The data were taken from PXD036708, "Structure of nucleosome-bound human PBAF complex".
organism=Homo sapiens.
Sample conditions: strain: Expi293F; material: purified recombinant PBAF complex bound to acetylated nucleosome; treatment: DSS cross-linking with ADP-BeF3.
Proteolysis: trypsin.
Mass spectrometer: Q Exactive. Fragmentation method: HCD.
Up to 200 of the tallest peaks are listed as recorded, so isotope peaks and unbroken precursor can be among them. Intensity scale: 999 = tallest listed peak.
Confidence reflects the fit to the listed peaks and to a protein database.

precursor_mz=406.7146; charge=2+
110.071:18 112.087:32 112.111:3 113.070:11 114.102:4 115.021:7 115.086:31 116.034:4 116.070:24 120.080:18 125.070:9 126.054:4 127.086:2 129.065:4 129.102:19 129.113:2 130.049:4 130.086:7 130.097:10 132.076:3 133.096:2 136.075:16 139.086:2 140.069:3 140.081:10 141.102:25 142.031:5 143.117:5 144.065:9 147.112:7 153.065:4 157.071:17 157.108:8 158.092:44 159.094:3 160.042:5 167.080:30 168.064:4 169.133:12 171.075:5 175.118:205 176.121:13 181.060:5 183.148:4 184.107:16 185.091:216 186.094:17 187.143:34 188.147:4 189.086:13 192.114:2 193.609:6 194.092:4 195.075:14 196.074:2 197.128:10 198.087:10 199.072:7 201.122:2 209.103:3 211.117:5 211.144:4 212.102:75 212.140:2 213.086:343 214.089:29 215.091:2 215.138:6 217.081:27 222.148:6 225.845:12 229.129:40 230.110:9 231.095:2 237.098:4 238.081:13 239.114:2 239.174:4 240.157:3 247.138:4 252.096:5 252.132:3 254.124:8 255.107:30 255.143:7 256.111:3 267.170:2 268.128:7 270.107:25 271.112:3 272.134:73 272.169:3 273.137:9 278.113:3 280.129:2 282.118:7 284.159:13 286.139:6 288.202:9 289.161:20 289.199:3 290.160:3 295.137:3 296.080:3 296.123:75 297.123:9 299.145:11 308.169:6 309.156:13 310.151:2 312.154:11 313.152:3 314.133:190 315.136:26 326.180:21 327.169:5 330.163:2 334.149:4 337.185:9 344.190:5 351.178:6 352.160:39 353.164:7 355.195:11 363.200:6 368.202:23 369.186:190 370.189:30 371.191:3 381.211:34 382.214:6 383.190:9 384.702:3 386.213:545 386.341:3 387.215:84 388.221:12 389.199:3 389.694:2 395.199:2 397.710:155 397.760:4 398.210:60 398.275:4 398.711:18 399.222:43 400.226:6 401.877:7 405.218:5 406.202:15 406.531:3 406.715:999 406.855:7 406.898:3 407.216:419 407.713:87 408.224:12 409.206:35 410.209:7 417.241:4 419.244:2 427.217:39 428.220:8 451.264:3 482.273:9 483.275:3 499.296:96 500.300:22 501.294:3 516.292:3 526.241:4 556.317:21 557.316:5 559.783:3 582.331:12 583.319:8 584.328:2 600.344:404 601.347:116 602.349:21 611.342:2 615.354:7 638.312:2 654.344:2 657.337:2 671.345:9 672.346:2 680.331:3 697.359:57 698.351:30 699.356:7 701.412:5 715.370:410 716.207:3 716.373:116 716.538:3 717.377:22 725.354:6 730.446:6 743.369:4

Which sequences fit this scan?
PDTIPNR - high

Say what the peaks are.
406.715	prec++
386.213	y3+
407.216	prec++ M+1
715.370	y6+
600.344	y5+
213.086	b2+
185.091	a2+
175.118	y1+
314.133	b3+
369.186	y3-NH3+
397.710	prec-H2O++
716.373	y6+ M+1
601.347	y5+ M+1
499.296	y4+
387.215	y3+ M+1
212.102	int(PN)
296.123	b3-H2O+
272.134	y2-NH3+
398.210	prec-H2O++ M+1
697.359	y6-H2O+
158.092	y1-NH3+
399.222	a4+
427.217	b4+
409.206	b4-H2O+
187.143	int(TI-CO)
112.087	immonium R-NH3
370.189	y3-NH3+ M+1
214.089	b2+ M+1
217.081	int(DT)
315.136	b3+ M+1
368.202	y3-H2O+
500.300	y4+ M+1
717.377	y6+ M+2
602.349	y5+ M+2
289.161	y2+
398.711	prec-H2O++ M+2
186.094	a2+ M+1
184.107	int(PN-CO)
195.075	b2-H2O+
189.086	int(DT-CO)
176.121	y1+ M+1
582.331	y5-H2O+
388.221	y3+ M+2
312.154	int(DTI-H2O)
197.128	int(TI-H2O)
297.123	b3-H2O+ M+1
273.137	y2-NH3+ M+1
482.273	y4-NH3+
583.319	y5-NH3+
428.220	b4+ M+1
157.108	y1-H2O+
199.072	int(DT-H2O)
410.209	b4-H2O+ M+1
286.139	a3+
400.226	a4+ M+1
215.138	int(TI)
211.144	int(IP)
183.148	int(IP-CO)
188.147	int(TI-CO) M+1
159.094	y1-NH3+ M+1
371.191	y3-NH3+ M+2
483.275	y4-NH3+ M+1
129.113	immonium R
330.163	int(DTI)
638.312	b6+
215.091	b2+ M+2

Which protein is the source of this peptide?
Transcriptional adapter 2-beta (TADA2B, Q86TJ2), residues 125 to 131; the same sequence is also encoded elsewhere (other genes: 1).

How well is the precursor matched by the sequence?
By calculation the m/z is 406.7167, which means an error of -5.1 ppm.

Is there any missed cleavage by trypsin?
It has none.